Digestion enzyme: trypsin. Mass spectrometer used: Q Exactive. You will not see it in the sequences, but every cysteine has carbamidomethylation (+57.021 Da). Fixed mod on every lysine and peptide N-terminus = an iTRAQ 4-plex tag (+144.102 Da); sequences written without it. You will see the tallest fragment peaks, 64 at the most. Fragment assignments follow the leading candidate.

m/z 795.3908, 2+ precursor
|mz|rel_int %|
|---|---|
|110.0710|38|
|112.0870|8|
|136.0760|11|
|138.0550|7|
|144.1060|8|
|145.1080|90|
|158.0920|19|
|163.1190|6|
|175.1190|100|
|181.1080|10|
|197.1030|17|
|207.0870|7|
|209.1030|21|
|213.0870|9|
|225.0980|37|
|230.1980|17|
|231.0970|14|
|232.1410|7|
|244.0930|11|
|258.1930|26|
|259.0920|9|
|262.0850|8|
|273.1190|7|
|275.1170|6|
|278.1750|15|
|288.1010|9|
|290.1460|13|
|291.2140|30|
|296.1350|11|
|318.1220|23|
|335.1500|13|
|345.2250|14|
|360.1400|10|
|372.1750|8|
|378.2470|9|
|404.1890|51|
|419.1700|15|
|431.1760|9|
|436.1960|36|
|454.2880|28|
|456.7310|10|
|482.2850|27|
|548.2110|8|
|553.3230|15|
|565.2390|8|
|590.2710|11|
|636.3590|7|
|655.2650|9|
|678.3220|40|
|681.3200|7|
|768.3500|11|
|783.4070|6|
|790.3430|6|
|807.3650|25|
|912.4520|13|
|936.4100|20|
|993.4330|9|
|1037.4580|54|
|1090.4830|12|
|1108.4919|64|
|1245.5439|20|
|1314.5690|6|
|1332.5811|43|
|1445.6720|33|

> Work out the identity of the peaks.
175.1190 y(1) | 145.1080 intact tag | 1108.4919 y(9) | 1037.4580 y(8) | 404.1890 y(6)^2+ | 1332.5811 y(11) | 678.3220 y(5) | 110.0710 H immonium | 225.0980 int(SH) | 436.1960 y(3) | 454.2880 a(3) | 482.2850 b(3) | 258.1930 b(1) | 807.3650 y(6) | 318.1220 y(2)-17 | 209.1030 int(HA) | 1245.5439 y(10) | 936.4100 y(7) | 158.0920 y(1)-17 | 197.1030 int(SH-28) | 230.1980 a(1) | 419.1700 y(3)-17 | 553.3230 b(4) | 345.2250 b(2) | 231.0970 int(TE) | 912.4520 b(7) | 335.1500 y(2) | 1090.4830 y(9)-18 | 296.1350 int(SHA) | 456.7310 b(7)^2+ | 360.1400 int(TEE) | 181.1080 int(HA-28) | 213.0870 int(TE-18) | 259.0920 int(EE) | 431.1760 int(ATEE) | 112.0870 R-17 immonium | 565.2390 y(4) | 372.1750 int(EEL) | 262.0850 int(TC) | 548.2110 y(4)-17 | 636.3590 b(5)-18 | 207.0870 int(SH-18) | 1314.5690 y(11)-18 | 790.3430 y(6)-17 | 783.4070 b(6)

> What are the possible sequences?
ISHATEELETCR
Reliability: 0.99